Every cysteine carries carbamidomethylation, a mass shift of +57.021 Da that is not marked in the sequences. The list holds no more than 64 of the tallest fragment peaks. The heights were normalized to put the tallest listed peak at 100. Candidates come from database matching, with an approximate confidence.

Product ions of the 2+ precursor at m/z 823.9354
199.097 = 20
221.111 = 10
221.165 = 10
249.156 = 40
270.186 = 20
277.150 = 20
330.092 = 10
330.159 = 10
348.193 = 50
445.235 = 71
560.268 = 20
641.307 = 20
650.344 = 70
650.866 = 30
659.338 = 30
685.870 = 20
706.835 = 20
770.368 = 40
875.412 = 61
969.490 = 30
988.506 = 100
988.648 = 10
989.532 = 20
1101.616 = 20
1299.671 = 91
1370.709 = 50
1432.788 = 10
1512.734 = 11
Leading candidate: YLAPTILTDVDPNSK
ID confidence: high, 99%
Could also be: none close
Molecular formula: C74H119N17O25
Calculated monoisotopic mass: 1645.8563 Da
Precursor mass error: -0.0 ppm
Explained intensity: 72%
Cleavages seen: 8 of 14
Precursor neutral mass: 1645.856 Da
Residues the ladder does not order: Y1-L2, T8-D9, D11-P12, N13-K15
Assignments:
249.156	a2
277.150	b2
348.193	b3
445.235	b4
560.268	y5
641.307	y6-H2O
650.344	y12++
659.338	y6
685.870	y13++
875.412	y8
988.506	b9
1101.616	y10
1299.671	b12
1370.709	y13

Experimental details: Digestion of the proteins employed trypsin.